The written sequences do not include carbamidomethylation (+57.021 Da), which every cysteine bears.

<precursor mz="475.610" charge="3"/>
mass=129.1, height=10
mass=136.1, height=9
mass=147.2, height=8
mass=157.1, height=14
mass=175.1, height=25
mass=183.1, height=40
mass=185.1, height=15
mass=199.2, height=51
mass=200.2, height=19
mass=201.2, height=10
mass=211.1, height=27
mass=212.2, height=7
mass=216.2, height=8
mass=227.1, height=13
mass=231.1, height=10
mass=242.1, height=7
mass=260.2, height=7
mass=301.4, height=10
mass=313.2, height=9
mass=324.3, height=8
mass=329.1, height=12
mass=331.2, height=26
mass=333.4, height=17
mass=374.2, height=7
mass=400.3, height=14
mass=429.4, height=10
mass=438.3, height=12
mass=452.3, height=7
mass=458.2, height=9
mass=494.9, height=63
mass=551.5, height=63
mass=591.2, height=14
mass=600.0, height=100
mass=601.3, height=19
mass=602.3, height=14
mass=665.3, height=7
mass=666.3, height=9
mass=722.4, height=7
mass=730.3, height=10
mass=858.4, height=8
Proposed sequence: LLPLLQAETDRR
Confidence: almost certain
PTMs: none
Bond coverage: 6 of 11
Source protein: NADH dehydrogenase [ubiquinone] 1 alpha subcomplex subunit 13 (NDUFA13, Q9P0J0)
Species: Homo sapiens
Cleavage: one end was not made by the enzyme
Residues whose order the peaks leave open: L5-Q6, A7-D10
Assignments: y(1) at 175.1, y(2) at 331.2, y(6)^2+ at 374.2, y(8)^2+ at 494.9, y(9)^2+ at 551.5, y(10)^2+ at 600.0, y(10)^3+ at 400.3, b(2) at 227.1, b(3) at 324.3, y(1)-18 at 157.1, y(2)-18 at 313.2, y(6)-17 at 730.3, y(7)-17 at 858.4, a(2) at 199.2, y(7)^2+ or y(11)^3+ at 438.3

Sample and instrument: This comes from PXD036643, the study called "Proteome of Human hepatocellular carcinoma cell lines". The sample was obtained from Homo sapiens. The sample: run type: fraction series; strain: HCCLM3; material: cultured cells; health: hepatocellular carcinoma; medium: DMEM with 10% fetal bovine serum; extract: whole-cell lysate tryptic peptides, high-pH reversed-phase fractionated; fraction: 1. For digestion, trypsin was used. Mass spectrometer Q Exactive HF, fragmentation HCD. Low-resolution MS/MS; allow 0.5 m/z on fragment masses.